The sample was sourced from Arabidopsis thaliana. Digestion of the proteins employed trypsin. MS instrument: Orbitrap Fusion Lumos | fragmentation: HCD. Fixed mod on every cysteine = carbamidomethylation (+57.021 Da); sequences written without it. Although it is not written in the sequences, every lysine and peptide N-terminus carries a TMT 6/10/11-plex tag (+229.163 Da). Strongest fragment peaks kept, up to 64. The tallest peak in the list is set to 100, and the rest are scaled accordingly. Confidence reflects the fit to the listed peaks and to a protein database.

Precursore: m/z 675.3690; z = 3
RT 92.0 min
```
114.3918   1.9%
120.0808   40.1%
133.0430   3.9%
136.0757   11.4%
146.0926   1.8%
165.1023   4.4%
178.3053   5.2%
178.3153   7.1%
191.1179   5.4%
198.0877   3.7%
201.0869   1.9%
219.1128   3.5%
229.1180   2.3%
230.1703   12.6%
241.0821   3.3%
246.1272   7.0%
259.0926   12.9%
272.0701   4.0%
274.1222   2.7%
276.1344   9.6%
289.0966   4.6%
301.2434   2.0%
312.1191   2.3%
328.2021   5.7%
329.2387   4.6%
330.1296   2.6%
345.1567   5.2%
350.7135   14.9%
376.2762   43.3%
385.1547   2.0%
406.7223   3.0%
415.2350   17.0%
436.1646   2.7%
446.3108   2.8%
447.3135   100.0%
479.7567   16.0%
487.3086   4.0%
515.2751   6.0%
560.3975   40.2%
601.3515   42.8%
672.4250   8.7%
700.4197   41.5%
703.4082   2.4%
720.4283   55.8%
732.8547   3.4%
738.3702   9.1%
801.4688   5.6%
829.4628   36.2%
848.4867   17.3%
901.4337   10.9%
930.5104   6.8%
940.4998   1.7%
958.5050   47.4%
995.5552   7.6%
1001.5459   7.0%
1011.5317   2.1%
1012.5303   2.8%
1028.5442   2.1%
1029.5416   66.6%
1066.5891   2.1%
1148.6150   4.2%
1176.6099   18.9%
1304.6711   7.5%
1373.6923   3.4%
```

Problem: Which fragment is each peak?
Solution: y1 +K at 376.28 | y2 +A at 447.31 | y3 +I at 560.40 | y4 +C at 720.43 | y5 +Q at 848.49 | y6 +F at 995.56 | y7 +A at 1066.59 | b1 +V at 329.24 | b3 +GT at 487.31 | b4 +N at 601.35 | b5 +V at 700.42 | b6 +E at 829.46 | b7 +E at 958.51 | b8 +A at 1029.54 | b9 +F at 1176.61 | b10 +Q at 1304.67 | y4-NH3 at 703.41 | b7-H2O at 940.50 | b8-H2O at 1011.53 | a1 at 301.24 | a5 at 672.43 | a6 at 801.47 | a7 at 930.51 | a8 at 1001.55 | a9 at 1148.62 | internal AF-CO at 191.12 | internal EA at 201.09 | internal AF at 219.11 | internal VE at 229.12 | internal EE-H2O at 241.08 | internal CI-CO at 246.13 | internal EE at 259.09 | internal CI at 274.12 | internal FQ at 276.13 | internal QC at 289.10 | internal EEA-H2O at 312.12 | internal EEA at 330.13 | internal CIA at 345.16 | internal FQC at 436.16 | Imm-F at 120.08 | Imm-C(cam) at 133.04 | whole tag at 230.17

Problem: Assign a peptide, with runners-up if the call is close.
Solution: VGTNVEEAFQCIAK (prob. 0.99)

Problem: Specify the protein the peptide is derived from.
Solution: Ras-related protein RABG3f (RABG3F, Q9LS94), residues 161 to 174.

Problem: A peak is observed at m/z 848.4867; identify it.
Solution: Peak m/z 848.4867 -> y5: the last 5 residues (QCIAK), charge 1+.

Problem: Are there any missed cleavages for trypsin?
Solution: No missed sites.